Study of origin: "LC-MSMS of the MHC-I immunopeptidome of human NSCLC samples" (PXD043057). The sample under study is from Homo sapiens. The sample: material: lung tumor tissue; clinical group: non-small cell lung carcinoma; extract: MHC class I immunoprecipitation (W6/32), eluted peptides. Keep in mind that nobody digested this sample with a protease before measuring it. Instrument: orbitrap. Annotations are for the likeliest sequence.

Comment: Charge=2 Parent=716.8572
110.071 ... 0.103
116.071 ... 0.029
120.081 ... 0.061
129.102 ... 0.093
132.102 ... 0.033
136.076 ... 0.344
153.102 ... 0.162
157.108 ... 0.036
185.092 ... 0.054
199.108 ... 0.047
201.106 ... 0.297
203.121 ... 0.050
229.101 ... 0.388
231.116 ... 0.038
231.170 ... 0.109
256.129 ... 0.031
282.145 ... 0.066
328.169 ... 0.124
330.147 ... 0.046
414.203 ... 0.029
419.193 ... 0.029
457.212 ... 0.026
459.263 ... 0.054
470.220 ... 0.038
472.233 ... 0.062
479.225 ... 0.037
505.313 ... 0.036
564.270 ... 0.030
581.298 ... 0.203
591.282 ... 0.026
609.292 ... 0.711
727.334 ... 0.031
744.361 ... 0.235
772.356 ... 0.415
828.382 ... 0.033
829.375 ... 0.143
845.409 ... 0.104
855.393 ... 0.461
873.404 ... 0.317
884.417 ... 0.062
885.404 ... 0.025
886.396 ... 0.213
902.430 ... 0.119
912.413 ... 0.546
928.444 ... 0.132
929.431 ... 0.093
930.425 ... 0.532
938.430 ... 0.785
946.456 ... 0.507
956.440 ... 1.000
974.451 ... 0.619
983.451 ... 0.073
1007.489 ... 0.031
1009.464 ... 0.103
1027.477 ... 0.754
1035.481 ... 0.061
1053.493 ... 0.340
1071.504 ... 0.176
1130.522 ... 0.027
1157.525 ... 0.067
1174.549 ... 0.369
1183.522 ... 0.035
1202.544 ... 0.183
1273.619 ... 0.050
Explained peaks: y1 +L (132.102) | y2 +V (231.170) | y4 +PM (459.263) | b4 (472.233) | b5 +H (609.292) | b6 +Y (772.356) | b7 +T (873.404) | b8 +T (974.451) | b9 +P (1071.504) | b10 +M (1202.544) | b5-H2O (591.282) | b7-H2O (855.393) | b8-H2O (956.440) | b9-H2O (1053.493) | a5 (581.298) | a6 (744.361) | a7 (845.409) | a8 (946.456) | a10 (1174.549) | TP internal (199.108) | PM-CO internal (201.106) | MV-CO internal (203.121) | PM internal (229.101) | MV internal (231.116) | PMV internal (328.169) | TPM internal (330.147) | immonium H (110.071) | immonium Y (136.076)
Possible sequences:
1. RPMSHYTTPMVL (secure, 99%)
Modified residues: none
Formula: C63H101N17O17S2
Calculated monoisotopic mass: 1431.7003 Da
Share of listed intensity explained: 61%
Bond coverage: 8 of 11
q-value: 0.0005
Protein: Large proline-rich protein BAG6 (BAG6, P46379)
Taxon: Homo sapiens
Measured neutral mass: 1431.700 Da